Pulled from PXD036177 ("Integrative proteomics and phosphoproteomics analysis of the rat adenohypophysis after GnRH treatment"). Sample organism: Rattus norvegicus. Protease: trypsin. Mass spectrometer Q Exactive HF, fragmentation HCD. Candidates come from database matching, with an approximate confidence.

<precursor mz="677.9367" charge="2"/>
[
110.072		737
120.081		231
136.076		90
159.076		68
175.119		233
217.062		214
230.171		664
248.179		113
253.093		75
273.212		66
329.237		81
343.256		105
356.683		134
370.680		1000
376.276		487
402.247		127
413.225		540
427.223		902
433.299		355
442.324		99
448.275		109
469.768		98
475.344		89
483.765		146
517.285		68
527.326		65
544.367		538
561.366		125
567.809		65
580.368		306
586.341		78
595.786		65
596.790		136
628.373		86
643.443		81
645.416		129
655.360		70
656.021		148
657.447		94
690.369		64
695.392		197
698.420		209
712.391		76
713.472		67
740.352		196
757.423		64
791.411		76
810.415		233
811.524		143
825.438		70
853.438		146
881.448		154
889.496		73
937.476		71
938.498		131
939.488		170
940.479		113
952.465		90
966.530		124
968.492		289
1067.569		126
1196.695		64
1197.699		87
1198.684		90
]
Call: [TMT6plex]-AFLHIPAK[TMT6plex] (very high)
PTMs: a TMT 6/10/11-plex tag on the N-terminus and a TMT 6/10/11-plex tag on K8
Formula: C60[13C]8H109N13[15N]2O13
Error: +3.7 ppm
Intensity explained: 27%
Bond coverage: 5 of 7
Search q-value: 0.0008
Precursor neutral mass: 1353.859 Da
Residues the ladder does not order: A1-F2, P6-A7
Peak assignments:
[
110.072		737 <H immonium>
120.081		231 <F immonium>
136.076		90 <none>
159.076		68 <none>
175.119		233 <none>
217.062		214 <none>
230.171		664 <cleaved tag>
248.179		113 <none>
253.093		75 <none>
273.212		66 <a1>
329.237		81 <none>
343.256		105 <none>
356.683		134 <none>
370.680		1000 <none>
376.276		487 <y1>
402.247		127 <none>
413.225		540 <none>
427.223		902 <none>
433.299		355 <none>
442.324		99 <none>
448.275		109 <b2>
469.768		98 <none>
475.344		89 <none>
483.765		146 <none>
517.285		68 <none>
527.326		65 <none>
544.367		538 <y3>
561.366		125 <b3>
567.809		65 <none>
580.368		306 <none>
586.341		78 <none>
595.786		65 <none>
596.790		136 <none>
628.373		86 <none>
643.443		81 <none>
645.416		129 <none>
655.360		70 <none>
656.021		148 <none>
657.447		94 <y4>
690.369		64 <none>
695.392		197 <none>
698.420		209 <b4>
712.391		76 <none>
713.472		67 <none>
740.352		196 <none>
757.423		64 <none>
791.411		76 <none>
810.415		233 <none>
811.524		143 <none>
825.438		70 <none>
853.438		146 <none>
881.448		154 <none>
889.496		73 <none>
937.476		71 <none>
938.498		131 <none>
939.488		170 <none>
940.479		113 <none>
952.465		90 <none>
966.530		124 <none>
968.492		289 <none>
1067.569		126 <none>
1196.695		64 <none>
1197.699		87 <none>
1198.684		90 <none>
]
Probable second peptide in the scan: [TMT6plex]-SHDGNLLVSADDFGK[TMT6plex] (3+, m/z 678.36): 433.299 y2 | 580.368 y3 | 695.392 y4 | 740.352 b5 | 810.415 y5 | 853.438 b6 | 968.492 y7